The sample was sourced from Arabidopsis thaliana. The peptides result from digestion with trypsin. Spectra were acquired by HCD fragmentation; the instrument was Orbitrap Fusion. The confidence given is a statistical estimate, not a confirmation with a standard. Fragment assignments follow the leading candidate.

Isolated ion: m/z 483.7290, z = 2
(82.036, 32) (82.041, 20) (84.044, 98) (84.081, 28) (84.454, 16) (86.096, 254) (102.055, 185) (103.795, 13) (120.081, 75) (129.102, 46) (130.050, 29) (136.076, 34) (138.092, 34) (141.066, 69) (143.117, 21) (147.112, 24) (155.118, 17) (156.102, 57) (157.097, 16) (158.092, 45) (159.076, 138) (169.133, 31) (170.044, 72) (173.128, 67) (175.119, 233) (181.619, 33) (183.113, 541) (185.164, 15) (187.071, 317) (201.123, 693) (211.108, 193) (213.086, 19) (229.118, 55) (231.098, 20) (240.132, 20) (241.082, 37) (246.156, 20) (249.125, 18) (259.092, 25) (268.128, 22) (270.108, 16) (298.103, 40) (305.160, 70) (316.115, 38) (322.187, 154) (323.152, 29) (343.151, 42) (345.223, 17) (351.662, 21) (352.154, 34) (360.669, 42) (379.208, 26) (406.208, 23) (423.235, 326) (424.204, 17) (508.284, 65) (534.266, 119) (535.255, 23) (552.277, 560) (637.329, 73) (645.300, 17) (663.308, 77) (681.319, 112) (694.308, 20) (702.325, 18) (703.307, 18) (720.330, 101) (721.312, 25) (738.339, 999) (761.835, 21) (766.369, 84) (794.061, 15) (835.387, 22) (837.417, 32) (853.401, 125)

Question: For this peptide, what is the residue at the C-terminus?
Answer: Arginine, written R.

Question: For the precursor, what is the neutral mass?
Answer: That works out to 965.443 Da: (m/z − 1.00728) × 2.

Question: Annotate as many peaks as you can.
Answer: 84.044 (immonium E-H2O), 102.055 (a1), 120.081 (immonium F), 129.102 (VG-CO internal), 157.097 (VG internal), 158.092 (y1-NH3), 159.076 (GE-CO internal), 175.119 (y1), 187.071 (GE internal), 201.123 (a2), 211.108 (b2-H2O), 213.086 (ET-H2O internal), 229.118 (b2), 231.098 (ET internal), 241.082 (EE-H2O internal), 249.125 (TF internal), 259.092 (EE internal), 268.128 (b3-H2O), 298.103 (GEE-H2O internal), 305.160 (y2-NH3), 316.115 (GEE internal), 322.187 (y2), 360.669 (y6-H2O++), 406.208 (y3-NH3), 423.235 (y3), 534.266 (y4-H2O), 535.255 (y4-NH3), 552.277 (y4), 663.308 (y5-H2O), 681.319 (y5), 720.330 (y6-H2O), 721.312 (y6-NH3), 738.339 (y6), 837.417 (y7)

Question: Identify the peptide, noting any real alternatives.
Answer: EVGEETFR (very strong)

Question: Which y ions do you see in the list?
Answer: y1, y2, y3, y4, y5, y6 and y7.